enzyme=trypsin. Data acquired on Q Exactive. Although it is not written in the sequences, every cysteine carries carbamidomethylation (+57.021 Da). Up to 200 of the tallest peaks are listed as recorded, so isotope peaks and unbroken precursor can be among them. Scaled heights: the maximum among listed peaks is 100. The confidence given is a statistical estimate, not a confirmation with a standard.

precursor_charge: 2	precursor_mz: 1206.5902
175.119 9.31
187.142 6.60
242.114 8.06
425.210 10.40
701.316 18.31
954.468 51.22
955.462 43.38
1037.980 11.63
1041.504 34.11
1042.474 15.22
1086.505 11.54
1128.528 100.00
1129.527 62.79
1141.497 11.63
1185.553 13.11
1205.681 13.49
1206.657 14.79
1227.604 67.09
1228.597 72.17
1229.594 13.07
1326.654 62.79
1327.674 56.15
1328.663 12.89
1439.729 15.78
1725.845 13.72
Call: TGTIEDANGNIVVSSPGVFEYSR (prob. 0.90)
Formula: C104H162N28O38; Theoretical neutral mass: 2411.1605 Da; Precursor mass error: +2.2 ppm; Matched intensity: 73%; Bonds covered: 9 of 22; Precursor neutral mass: 2411.166 Da; Residues whose order the peaks leave open: T1-N10, P16-V18, F19-E20, Y21-S22
Fragment matches: 1128.528 y10, 1228.597 y11 iso1, 1227.604 y11, 1129.527 y10 iso1, 1326.654 y12, 954.468 y8, 1041.504 y9, 701.316 y5, 1439.729 y13, 1185.553 b12, 1229.594 y11 iso2, 1086.505 b11, 425.210 y3, 175.119 y1, 242.114 b3-18